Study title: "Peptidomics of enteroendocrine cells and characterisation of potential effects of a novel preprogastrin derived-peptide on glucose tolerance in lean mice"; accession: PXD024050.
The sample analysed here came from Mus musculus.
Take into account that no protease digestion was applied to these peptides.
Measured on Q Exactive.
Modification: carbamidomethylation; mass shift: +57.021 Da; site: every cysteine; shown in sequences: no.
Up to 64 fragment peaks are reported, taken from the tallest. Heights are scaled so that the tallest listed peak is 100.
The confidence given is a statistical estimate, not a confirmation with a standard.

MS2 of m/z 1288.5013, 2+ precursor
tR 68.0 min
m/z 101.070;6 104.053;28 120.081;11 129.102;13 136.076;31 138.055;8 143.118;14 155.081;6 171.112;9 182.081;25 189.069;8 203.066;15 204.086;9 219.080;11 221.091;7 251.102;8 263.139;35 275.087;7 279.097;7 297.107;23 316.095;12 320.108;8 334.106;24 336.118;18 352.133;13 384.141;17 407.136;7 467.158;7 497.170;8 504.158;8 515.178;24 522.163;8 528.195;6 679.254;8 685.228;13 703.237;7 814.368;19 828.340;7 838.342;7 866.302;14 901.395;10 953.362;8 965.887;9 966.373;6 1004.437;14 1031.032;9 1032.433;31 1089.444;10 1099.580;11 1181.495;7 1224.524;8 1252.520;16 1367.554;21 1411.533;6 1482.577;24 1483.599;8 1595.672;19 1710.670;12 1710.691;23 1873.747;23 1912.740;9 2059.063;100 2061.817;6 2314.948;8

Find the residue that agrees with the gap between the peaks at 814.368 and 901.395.
Delta = 87.027; match: serine (S) (residue mass 87.032).

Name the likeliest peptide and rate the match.
  GLEDDQRSMGYDDLDYGMMSDY - firm

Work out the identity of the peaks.
182.08 -> y1; 297.11 -> y2; 384.14 -> y3; 515.18 -> y4; 703.24 -> y6; 866.30 -> y7; 171.11 -> b2; 814.37 -> b7; 901.40 -> b8; 1032.43 -> b9; 1089.44 -> b10; 1252.52 -> b11; 1367.55 -> b12; 1482.58 -> b13; 1595.67 -> b14; 1710.69 -> b15; 1873.75 -> b16; 965.89 -> b17 2+; 2061.82 -> b18; 279.10 -> y2-H2O; 497.17 -> y4-H2O; 685.23 -> y6-H2O; 1912.74 -> b17-H2O; 143.12 -> a2; 1004.44 -> a9; 1224.52 -> a11; 189.07 -> MG internal; 203.07 -> SD internal; 219.08 -> SM internal; 221.09 -> GY internal; 316.10 -> MSD-H2O internal; 320.11 -> GMM internal; 334.11 -> MSD internal; 336.12 -> GYD internal; 352.13 -> MGY internal; 467.16 -> MGYD internal; 101.07 -> imm. Q; 104.05 -> imm. M; 136.08 -> imm. Y

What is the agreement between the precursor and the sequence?
Using the theoretical m/z of 1288.4985, one obtains an error of +2.1 ppm.

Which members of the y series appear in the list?
y1, y2, y3, y4, y6 and y7.

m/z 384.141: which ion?
The signal at m/z 384.141 is annotated y3: the last 3 residues (SDY), charge 1+.